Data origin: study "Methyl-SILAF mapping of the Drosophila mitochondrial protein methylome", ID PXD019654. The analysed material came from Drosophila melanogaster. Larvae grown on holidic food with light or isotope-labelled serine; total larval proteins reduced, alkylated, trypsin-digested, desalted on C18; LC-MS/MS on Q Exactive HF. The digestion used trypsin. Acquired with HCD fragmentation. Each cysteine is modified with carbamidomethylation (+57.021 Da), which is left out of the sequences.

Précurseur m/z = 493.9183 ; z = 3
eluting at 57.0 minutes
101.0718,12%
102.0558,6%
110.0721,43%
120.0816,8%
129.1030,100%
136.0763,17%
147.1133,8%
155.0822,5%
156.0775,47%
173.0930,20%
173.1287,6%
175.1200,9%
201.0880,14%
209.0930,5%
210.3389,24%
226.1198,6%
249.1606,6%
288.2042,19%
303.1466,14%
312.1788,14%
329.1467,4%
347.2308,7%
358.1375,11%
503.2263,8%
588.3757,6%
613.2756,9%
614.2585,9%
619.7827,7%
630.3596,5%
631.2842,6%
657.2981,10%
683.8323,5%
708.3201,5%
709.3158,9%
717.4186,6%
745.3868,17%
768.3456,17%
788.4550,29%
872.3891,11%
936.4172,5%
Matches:
  LKNDQIHQAEFH	secure
PTMs: none
Chemical formula: C65H98N20O20
Calculated mass: 1478.7266 Da
Precursor mass error: +4.3 ppm
Bonds covered: 7 of 11
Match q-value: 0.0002
Precursor neutral mass: 1478.733 Da
What each peak is: 101.0718 = imm. Q, 102.0558 = imm. E, 110.0721 = imm. H, 120.0816 = imm. F, 156.0775 = y1, 303.1466 = y2, 329.1467 = int(QAE), 358.1375 = int(NDQ), 503.2263 = y4, 613.2756 = y5-18, 614.2585 = y5-17, 619.7827 = y10^2, 631.2842 = y5, 683.8323 = y11^2, 768.3456 = y6